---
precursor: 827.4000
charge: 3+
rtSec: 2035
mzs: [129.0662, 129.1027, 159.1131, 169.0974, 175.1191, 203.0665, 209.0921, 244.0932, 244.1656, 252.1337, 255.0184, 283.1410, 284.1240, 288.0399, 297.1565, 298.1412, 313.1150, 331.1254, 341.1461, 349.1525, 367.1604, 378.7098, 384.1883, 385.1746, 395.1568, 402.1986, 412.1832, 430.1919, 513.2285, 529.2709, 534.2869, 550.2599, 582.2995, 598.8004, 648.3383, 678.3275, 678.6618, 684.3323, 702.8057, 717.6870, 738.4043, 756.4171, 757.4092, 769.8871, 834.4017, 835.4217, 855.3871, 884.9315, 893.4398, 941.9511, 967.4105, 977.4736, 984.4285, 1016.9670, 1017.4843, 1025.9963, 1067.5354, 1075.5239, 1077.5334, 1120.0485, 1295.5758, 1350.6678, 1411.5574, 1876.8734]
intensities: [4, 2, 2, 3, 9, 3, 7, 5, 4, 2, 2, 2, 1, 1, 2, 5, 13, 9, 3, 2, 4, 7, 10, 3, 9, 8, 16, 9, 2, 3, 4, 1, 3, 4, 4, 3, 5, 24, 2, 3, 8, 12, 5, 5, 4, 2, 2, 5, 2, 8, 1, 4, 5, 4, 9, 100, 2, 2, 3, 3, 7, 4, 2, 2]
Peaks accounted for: {"175.1191": "y1", "529.2709": "y5", "756.4171": "y7", "378.7098": "y7++", "534.2869": "y10++", "598.8004": "y11++", "648.3383": "y12++", "769.8871": "y14++", "834.4017": "y15++", "884.9315": "y16++", "941.9511": "y17++", "977.4736": "y18++", "1025.9963": "y19++", "1075.5239": "y20++", "129.0662": "b2", "244.0932": "b3", "331.1254": "b4", "430.1919": "b5", "738.4043": "y7-H2O", "1017.4843": "y19-NH3++", "313.1150": "b4-H2O", "412.1832": "b5-H2O", "402.1986": "a5", "169.0974": "int PA", "203.0665": "int DS", "283.1410": "int PAN", "384.1883": "int PANT", "513.2285": "int PANTE"}
Call: GADSVPANTENEVEPVDARPAADR 0.99
PTMs: none
Formula: C101H162N32O41
Calculated monoisotopic mass: 2479.1575 Da
Intensity explained: 66%
Bond coverage: 15 of 23
Source protein: Amyloid-beta precursor protein (APP, P05067)
Residues: 625-648

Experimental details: Origin (species): Homo sapiens. The experiment used HCD for fragmentation.